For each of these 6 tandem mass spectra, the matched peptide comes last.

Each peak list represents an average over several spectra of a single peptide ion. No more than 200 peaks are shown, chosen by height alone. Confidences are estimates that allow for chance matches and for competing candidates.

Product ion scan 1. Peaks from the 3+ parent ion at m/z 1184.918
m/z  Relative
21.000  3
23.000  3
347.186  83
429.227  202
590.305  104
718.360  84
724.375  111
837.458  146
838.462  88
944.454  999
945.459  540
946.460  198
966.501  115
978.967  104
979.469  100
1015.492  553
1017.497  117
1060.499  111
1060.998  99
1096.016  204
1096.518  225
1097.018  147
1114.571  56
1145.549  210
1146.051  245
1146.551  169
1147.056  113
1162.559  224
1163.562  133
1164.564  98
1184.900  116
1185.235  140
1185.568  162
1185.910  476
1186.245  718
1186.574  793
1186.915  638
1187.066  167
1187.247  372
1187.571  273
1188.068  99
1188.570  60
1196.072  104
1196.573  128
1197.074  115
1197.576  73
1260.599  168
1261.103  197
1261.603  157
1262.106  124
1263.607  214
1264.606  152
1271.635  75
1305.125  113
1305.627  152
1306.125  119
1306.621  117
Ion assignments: 347.186 (y3 +AEK), 590.305 (y6 +GSV), 718.360 (y7 +Q), 944.454 (y9 +PE), 1015.492 (y10 +A), 1162.559 (y11 +F), 1263.607 (y12 +T), 429.227 (b4), 724.375 (b7 +PPT), 837.458 (b8 +L), 966.501 (b9 +E), 1271.635 (b12 +FSA), 1184.900 (precursor+++), 838.462 (b8 13C), 945.459 (y9 13C), 946.460 (y9 13C2), 1163.562 (y11 13C), 1164.564 (y11 13C2), 1185.235 (precursor+++ 13C), 1185.568 (precursor+++ 13C2), 1185.910 (precursor+++ 13C3), 1264.606 (y12 13C)
Best hit: VTVEPPTLEFSAAQQTQEYAVTFAPEQGSVAEK (probable, 90%)

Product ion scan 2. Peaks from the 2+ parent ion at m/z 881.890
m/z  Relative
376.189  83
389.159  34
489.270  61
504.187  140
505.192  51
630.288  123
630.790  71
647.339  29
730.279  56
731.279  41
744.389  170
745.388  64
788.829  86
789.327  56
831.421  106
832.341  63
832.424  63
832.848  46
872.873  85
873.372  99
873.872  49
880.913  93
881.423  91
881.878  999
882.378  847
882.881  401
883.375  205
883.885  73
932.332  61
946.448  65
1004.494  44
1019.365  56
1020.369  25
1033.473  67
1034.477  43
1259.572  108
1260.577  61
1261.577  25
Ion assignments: 376.189 (y3 +SNR), 489.270 (y4 +L), 647.339 (y6 +SA), 744.389 (y7 +P), 831.421 (y8 +S), 946.448 (y9 +D), 1033.473 (y10 +S), 1259.572 (y12 +PE), 630.288 (y12++), 788.829 (y15++ +SDD), 832.341 (y16++ +S), 389.159 (b4), 504.187 (b5 +D), 730.279 (b7 +PE), 932.332 (b9 +SD), 1019.365 (b10 +S), 872.873 (precursor-H2O++), 881.878 (precursor++), 505.192 (b5 13C), 630.790 (y12++ 13C), 731.279 (b7 13C), 745.388 (y7 13C), 789.327 (y15++ 13C), 832.424 (y8 13C), 832.848 (y16++ 13C), 873.372 (precursor-H2O++ 13C), 873.872 (precursor-H2O++ 13C2), 882.378 (precursor++ 13C), 882.881 (precursor++ 13C2), 883.375 (precursor++ 13C3), 1020.369 (b10 13C), 1034.477 (y10 13C), 1260.577 (y12 13C), 1261.577 (y12 13C2)
Best hit: VSSDDPESDSPSALSNR (confident, 99%)

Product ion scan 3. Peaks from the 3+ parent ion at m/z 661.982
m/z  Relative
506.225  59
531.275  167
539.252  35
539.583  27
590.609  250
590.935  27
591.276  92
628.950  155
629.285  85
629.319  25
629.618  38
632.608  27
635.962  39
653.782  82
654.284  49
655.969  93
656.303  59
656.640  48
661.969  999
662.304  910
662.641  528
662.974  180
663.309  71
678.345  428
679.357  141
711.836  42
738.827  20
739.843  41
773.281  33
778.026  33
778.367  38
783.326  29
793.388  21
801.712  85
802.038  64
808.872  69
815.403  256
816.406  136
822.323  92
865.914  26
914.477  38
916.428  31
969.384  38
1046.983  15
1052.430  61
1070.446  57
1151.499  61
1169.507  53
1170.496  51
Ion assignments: 531.275 (y5), 678.345 (y6 +F), 815.403 (y7 +H), 914.477 (y8 +V), 739.843 (y14++), 590.609 (y17+++ +GPH), 628.950 (y18+++ +D), 506.225 (b5), 822.323 (b9), 969.384 (b10 +F), 1070.446 (b11 +T), 1169.507 (b12 +V), 653.782 (b13++ +H), 1052.430 (b11-H2O), 1151.499 (b12-H2O), 655.969 (precursor-H2O+++), 661.969 (precursor+++), 590.935 (y17+++ 13C), 629.285 (y18+++ 13C), 629.618 (y18+++ 13C2), 654.284 (b13++ 13C), 656.303 (precursor-H2O+++ 13C), 656.640 (precursor-H2O+++ 13C2), 662.304 (precursor+++ 13C), 662.641 (precursor+++ 13C2), 662.974 (precursor+++ 13C3), 679.357 (y6 13C), 816.406 (y7 13C), 1170.496 (b12 13C)
Best hit: VDGPHGDGSFTVHFGDLAR (probable, 90%)

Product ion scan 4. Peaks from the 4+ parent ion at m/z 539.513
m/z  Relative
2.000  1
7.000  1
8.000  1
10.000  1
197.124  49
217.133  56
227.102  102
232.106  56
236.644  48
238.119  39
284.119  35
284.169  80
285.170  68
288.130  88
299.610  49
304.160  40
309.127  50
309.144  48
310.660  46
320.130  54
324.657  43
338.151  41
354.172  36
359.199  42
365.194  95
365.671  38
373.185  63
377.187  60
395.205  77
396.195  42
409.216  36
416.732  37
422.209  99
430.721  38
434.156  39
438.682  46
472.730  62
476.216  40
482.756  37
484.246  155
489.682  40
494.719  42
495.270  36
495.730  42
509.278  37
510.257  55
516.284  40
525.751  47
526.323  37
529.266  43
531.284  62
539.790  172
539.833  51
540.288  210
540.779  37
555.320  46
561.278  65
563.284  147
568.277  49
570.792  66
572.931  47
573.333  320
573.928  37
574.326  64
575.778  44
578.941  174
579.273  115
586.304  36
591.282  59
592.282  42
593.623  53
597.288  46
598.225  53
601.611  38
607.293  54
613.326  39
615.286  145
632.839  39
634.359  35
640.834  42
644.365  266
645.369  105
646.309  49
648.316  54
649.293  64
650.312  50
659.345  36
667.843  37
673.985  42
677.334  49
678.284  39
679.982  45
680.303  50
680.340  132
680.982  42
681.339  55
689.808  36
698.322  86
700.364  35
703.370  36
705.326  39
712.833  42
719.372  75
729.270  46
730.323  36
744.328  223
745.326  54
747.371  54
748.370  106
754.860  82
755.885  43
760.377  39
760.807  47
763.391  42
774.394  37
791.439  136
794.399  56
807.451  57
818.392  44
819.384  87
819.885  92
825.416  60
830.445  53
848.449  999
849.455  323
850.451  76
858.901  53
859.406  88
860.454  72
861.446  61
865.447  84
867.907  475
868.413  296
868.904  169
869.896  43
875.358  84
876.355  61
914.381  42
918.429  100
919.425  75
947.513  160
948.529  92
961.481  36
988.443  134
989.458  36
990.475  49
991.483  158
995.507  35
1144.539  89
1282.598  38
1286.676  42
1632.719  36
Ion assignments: 284.169 (y2 +HK), 484.246 (y4 +AE), 615.286 (y5 +M), 744.328 (y6 +E), 875.358 (y7 +M), 988.443 (y8 +L), 1144.539 (y10 +GV), 698.322 (y12++ +NH), 754.860 (y13++ +I), 819.384 (y14++ +E), 867.907 (y15++ +P), 578.941 (y15+++), 918.429 (y16++ +T), 760.377 (b7), 640.834 (b12++), 395.205 (y3-H2O), 689.808 (y12-NH3++), 858.901 (y15-H2O++), 859.406 (y15-NH3++), 525.751 (b10-H2O++), 575.778 (b11-NH3++), 309.127 (int NHG), 365.194 (int INH), 422.209 (int INHG), 591.282 (int PEINH), 579.273 (y15+++ 13C), 592.282 (int PEINH 13C), 745.326 (y6 13C), 819.885 (y14++ 13C), 868.413 (y15++ 13C), 868.904 (y15++ 13C2), 876.355 (y7 13C), 989.458 (y8 13C)
Best hit: VGYTPEINHGVLMEMAEHK (confident, 99%)

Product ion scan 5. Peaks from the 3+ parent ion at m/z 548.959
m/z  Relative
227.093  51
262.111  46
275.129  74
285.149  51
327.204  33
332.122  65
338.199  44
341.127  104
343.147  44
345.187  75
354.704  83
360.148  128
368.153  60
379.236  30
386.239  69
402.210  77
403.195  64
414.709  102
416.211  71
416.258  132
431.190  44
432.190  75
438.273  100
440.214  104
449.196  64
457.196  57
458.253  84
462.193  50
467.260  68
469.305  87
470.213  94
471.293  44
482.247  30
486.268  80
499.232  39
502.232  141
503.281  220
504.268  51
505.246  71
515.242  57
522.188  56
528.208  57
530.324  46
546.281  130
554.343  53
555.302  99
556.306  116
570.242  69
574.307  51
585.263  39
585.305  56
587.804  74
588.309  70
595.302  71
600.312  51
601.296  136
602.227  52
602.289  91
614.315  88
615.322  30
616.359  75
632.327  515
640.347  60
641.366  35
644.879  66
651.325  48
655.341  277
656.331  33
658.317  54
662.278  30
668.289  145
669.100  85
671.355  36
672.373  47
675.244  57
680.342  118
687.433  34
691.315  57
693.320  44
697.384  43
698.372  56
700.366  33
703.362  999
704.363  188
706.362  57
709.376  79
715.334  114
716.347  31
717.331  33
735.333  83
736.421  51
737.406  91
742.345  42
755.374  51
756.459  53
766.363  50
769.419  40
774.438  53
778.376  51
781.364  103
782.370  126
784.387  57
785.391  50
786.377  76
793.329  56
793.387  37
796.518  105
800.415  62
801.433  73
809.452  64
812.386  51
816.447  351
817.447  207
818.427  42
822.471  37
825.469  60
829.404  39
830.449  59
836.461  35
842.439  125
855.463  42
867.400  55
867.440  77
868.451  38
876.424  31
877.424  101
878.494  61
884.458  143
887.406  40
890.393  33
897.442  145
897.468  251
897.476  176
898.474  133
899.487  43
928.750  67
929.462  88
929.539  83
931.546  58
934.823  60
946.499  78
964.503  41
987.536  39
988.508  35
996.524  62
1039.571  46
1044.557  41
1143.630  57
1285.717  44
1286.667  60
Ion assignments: 416.258 (y4), 503.281 (y5 +S), 632.327 (y6 +E), 703.362 (y7 +A), 816.447 (y8 +L), 929.539 (y9 +L), 1044.557 (y10 +N(deam)), 1143.630 (y11 +V), 1285.717 (y13 +AA), 360.148 (b3 +VEM), 431.190 (b4 +A), 502.232 (b5 +A), 601.296 (b6 +V), 829.404 (b8 +N(deam)L), 486.268 (y5-NH3), 614.315 (y6-H2O), 700.366 (y14-NH3++), 812.386 (b8-NH3), 996.524 (b10-NH3), 403.195 (a4), 332.122 (int EMA), 602.289 (b6 13C), 615.322 (y6-H2O 13C), 704.363 (y7 13C), 817.447 (y8 13C)
Best hit: VEMAAVN(deam)LLAESAAVR (confident, 99%)

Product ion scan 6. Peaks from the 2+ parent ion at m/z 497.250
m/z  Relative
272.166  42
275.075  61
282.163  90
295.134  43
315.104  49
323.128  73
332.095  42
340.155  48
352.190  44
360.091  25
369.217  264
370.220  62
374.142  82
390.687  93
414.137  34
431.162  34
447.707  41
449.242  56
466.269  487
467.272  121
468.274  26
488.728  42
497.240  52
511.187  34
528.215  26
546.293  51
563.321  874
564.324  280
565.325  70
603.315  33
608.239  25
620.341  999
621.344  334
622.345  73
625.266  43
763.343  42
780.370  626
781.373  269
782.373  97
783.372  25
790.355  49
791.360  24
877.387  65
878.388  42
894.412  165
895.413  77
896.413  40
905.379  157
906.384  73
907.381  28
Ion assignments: 272.166 (y2 +PR), 369.217 (y3 +P), 466.269 (y4 +P), 563.321 (y5 +P), 282.163 (y5++), 620.341 (y6 +G), 780.370 (y7 +C(cam)), 390.687 (y7++), 894.412 (y8 +N), 447.707 (y8++), 374.142 (b3 +VNC(cam)), 431.162 (b4 +G), 528.215 (b5 +P), 625.266 (b6 +P), 352.190 (y3-NH3), 449.242 (y4-NH3), 546.293 (y5-NH3), 603.315 (y6-NH3), 763.343 (y7-NH3), 877.387 (y8-NH3), 414.137 (b4-NH3), 511.187 (b5-NH3), 608.239 (b6-NH3), 488.728 (precursor-NH3++), 497.240 (precursor++), 275.075 (int NC(cam)), 315.104 (int C(cam)GP), 332.095 (int NC(cam)G), 370.220 (y3 13C), 467.272 (y4 13C), 468.274 (y4 13C2), 564.324 (y5 13C), 565.325 (y5 13C2), 621.344 (y6 13C), 622.345 (y6 13C2), 781.373 (y7 13C), 782.373 (y7 13C2), 783.372 (y7 13C3), 878.388 (y8-NH3 13C), 895.413 (y8 13C), 896.413 (y8 13C2)
Best hit: VNC(cam)GPPPPR (confident, 99%)

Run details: The origin of the sample is Zea mays. Fragmentation = CID.